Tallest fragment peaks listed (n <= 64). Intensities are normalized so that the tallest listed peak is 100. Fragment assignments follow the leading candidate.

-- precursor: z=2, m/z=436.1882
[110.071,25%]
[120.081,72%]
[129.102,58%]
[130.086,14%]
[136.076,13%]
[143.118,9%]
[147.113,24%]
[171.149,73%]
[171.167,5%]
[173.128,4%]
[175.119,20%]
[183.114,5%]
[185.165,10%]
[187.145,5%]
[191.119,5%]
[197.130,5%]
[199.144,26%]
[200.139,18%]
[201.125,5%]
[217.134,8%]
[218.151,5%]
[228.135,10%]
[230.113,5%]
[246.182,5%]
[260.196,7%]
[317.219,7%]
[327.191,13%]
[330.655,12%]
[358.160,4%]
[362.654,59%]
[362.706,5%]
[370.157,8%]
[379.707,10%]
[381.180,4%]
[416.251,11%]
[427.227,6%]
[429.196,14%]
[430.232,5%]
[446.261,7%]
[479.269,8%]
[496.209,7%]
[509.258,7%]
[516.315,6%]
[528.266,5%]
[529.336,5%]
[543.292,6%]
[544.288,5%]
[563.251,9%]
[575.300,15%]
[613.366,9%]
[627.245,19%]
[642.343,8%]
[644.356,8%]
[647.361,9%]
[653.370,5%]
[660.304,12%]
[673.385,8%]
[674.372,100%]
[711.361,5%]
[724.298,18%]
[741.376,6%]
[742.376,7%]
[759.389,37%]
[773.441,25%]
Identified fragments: y1 +K 147.113, y3 +SM(ox) 381.180, y4 +D 496.209, y5 +M 627.245, y6 +P 724.298, y6++ 362.654, y1-H2O 129.102, y1-NH3 130.086, y5-CH4SO 563.251, y6-CH4SO 660.304, y6-CH4SO++ 330.655, b3-H2O 358.160, a2 217.134, immonium F 120.081
Likeliest peptide: FPMDSM(ox)K 99%
Modifications: oxidation on M6
Elemental formula: C37H58N8O12S2
Calculated mass: 870.3616 Da
Mass error: +0.3 ppm
Cleavages seen: 5 of 6
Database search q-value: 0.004
Neutral mass: 870.362 Da
Specificity: one end was not made by the enzyme

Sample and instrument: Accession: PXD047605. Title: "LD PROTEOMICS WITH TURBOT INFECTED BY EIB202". Sample source (organism): Scophthalmus maximus. The sample: material: liver lipid droplets; time: 48 hours post-injection; treatment: PBS injection (control). Digestion: trypsin. The instrument was Q Exactive HF, and the fragmentation method was HCD.